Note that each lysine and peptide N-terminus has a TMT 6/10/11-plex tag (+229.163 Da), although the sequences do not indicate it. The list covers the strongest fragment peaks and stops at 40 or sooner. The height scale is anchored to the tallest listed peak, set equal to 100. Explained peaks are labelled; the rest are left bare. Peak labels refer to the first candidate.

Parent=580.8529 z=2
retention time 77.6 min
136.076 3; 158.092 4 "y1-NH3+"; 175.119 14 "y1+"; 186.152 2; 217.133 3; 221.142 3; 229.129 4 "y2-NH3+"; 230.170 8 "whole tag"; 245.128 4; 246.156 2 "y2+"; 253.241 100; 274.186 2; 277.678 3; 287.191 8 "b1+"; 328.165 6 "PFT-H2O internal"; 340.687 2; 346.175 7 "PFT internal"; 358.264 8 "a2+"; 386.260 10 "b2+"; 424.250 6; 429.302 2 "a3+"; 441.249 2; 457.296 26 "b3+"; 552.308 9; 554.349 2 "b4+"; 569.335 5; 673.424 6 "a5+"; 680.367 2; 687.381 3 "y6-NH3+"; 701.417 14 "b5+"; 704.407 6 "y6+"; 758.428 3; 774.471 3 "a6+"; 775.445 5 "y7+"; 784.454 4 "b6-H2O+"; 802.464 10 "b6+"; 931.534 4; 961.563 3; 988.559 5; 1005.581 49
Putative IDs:
- GVAPFTIAR | 99%
PTMs: only the fixed ones; Chemical formula: C51[13C]4H90N13[15N]O13; Explained intensity: 42%; Bond coverage: 8 of 8; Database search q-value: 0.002; Source protein: Collagen alpha-3(VI) chain (COL6A3, P12111); Residues: 1363-1371; Organism: Homo sapiens; Observed mass: 1159.691 Da; Residues the ladder does not order: none

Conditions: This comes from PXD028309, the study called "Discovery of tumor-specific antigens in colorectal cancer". Organism of origin: Homo sapiens. Experimental condition: material: colon tissue (tumor and matched normal adjacent tissue); clinical group: colorectal cancer patient; extract: MHC class I immunoprecipitation (W6/32); tmt channels: normal adjacent tissue (126) and tumor (127N). Proteins were subjected to digestion with trypsin. Measured on Orbitrap Exploris 480.